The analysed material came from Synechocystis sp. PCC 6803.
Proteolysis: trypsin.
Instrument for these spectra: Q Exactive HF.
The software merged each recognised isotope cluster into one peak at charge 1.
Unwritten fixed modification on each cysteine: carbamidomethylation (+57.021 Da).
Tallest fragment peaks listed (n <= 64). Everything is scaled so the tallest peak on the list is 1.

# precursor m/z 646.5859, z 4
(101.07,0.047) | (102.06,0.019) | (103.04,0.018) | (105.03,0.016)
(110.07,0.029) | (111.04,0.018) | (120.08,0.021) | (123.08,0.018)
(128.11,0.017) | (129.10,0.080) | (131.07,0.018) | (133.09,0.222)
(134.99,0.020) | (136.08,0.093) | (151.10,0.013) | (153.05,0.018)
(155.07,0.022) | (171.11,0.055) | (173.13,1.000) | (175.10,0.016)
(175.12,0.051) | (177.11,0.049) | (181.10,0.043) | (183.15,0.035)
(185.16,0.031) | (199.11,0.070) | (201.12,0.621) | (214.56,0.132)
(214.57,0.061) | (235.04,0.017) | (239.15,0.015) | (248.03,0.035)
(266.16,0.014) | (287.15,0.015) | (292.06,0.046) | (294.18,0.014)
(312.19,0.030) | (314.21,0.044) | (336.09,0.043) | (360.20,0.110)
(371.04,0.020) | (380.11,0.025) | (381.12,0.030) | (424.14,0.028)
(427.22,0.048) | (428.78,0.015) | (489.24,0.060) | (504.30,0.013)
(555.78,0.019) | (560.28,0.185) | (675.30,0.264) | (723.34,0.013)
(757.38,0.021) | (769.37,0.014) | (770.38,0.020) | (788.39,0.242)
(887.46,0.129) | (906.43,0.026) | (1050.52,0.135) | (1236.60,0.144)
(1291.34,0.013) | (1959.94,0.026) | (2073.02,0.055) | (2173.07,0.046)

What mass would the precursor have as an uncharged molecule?
A neutral mass of 2582.314 Da follows from (m/z − 1.00728) × 4.

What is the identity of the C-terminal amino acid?
Arginine, written R.

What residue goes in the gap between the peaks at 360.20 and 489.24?
gap=129.04; residue=glutamate (E); residue mass=129.04

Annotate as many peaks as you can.
175.12 (y1) | 360.20 (y3) | 489.24 (y4) | 560.28 (y5) | 675.30 (y6) | 788.39 (y7) | 887.46 (y8) | 1050.52 (y9) | 1236.60 (y10) | 2173.07 (y18) | 757.38 (y19^3+) | 201.12 (b2) | 314.21 (b3) | 770.38 (y7-H2O) | 173.13 (a2) | 171.11 (int(PT-CO)) | 181.10 (int(PT-H2O)) | 199.11 (int(PT)) | 266.16 (int(HK)) | 294.18 (int(LPT-H2O)) | 312.19 (int(LPT)) | 427.22 (int(PTID)) | 101.07 (immonium Q) | 102.06 (immonium E) | 110.07 (immonium H) | 136.08 (immonium Y)

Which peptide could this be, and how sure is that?
- TVLPTIDNLDHKWYVIDAEGQR (confident)

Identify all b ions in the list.
b2 and b3.

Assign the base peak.
The ion a2 gives the peak at m/z 173.13; it corresponds to the first 2 residues (TV), charge 1+, minus CO.